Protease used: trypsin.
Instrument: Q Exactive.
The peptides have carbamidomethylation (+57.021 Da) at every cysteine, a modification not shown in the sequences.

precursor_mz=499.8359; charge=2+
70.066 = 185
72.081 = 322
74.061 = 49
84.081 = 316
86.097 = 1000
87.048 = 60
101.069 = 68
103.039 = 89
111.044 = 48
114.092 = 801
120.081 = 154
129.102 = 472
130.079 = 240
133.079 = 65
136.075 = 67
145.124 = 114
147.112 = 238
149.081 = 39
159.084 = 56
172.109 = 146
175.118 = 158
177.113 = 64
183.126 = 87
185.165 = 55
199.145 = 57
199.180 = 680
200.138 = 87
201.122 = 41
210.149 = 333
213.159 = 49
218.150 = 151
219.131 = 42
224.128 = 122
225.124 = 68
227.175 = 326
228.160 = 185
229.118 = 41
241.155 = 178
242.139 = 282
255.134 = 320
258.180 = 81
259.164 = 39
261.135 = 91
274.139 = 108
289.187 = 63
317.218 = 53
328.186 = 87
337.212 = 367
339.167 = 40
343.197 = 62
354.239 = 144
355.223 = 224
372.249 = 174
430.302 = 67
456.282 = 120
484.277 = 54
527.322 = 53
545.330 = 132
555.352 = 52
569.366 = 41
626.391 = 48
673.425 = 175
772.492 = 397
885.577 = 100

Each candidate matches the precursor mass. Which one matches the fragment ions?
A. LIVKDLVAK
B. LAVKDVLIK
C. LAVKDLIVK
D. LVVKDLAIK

It is A, LIVKDLVAK. Ion types: b and y; matched: 11 for A, 4 for B, 3 for C and 4 for D.

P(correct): 0.99
Labelled peaks: y1 at 147.112; y2 at 218.150; y3 at 317.218; y4 at 430.302; y5 at 545.330; y6 at 673.425; y6++ at 337.212; y7 at 772.492; y8 at 885.577; b2 at 227.175; b5 at 569.366; y1-H2O at 129.102; y2-H2O at 200.138; y2-NH3 at 201.122; y5-H2O at 527.322; a2 at 199.180; int DLV at 328.186; int VKD at 343.197; int IVKD at 456.282; Imm-V at 72.081; Imm-K-NH3 at 84.081; Imm-L/I at 86.097